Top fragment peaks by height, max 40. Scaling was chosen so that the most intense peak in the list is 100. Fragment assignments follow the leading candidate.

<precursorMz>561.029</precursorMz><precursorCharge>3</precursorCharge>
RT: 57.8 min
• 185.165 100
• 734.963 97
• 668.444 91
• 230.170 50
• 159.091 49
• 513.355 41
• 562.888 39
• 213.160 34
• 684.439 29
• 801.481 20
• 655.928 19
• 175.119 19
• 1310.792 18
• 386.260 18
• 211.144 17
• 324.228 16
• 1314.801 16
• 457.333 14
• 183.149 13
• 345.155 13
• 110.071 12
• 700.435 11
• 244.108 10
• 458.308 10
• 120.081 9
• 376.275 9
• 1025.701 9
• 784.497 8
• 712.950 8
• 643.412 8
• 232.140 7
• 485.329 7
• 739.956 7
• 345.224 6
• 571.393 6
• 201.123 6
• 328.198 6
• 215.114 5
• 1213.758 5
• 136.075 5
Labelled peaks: 175.119 [y1+ +R]; 232.140 [y2+ +G]; 345.224 [y3+ +I]; 458.308 [y4+ +I]; 571.393 [y5+ +I]; 668.444 [y6+ +P]; 1025.701 [y7+ +K(tmt)]; 513.355 [y7++]; 562.888 [y8++ +V]; 655.928 [y9++ +W]; 684.439 [y10++ +G]; 734.963 [y11++ +T]; 784.497 [y12++ +V]; 213.160 [b2+ +LV]; 215.114 [y2-NH3+]; 328.198 [y3-NH3+]; 185.165 [a2+]; 183.149 [PI-CO internal]; 201.123 [VT internal]; 211.144 [PI internal]; 244.108 [GW internal]; 324.228 [PII internal]; 345.155 [TGW internal]; 457.333 [VK(tmt) internal]; 643.412 [WVK(tmt) internal]; 700.435 [GWVK(tmt) internal]; 159.091 [imm W]; 230.170 [tag ion]
Possible peptides:
- LVTGWVK(tmt)PIIIGR (99%)
Molecular formula: C78[13C]4H138N19[15N]O17 | Explained intensity: 85% | Cleavages seen: 12 of 12 | Protein: Isocitrate dehydrogenase [NADP] cytoplasmic (Idh1, O88844) | Species: Mus musculus | Measured neutral mass: 1680.065 Da

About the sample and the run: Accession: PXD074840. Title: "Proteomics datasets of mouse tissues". Derived from Mus musculus. Tissue-resolved proteome and N-glycoproteome atlas of adult male and female C57BL/6N mice across many tissues. Each tissue was analysed as a TMT 11-plex set of five males and five females plus a pooled reference. Sample details: strain: C57BL/6N; sex: male and female mixed in TMT set. The digest was prepared with trypsin. Fragment spectra were generated by HCD and measured on Orbitrap Exploris 240.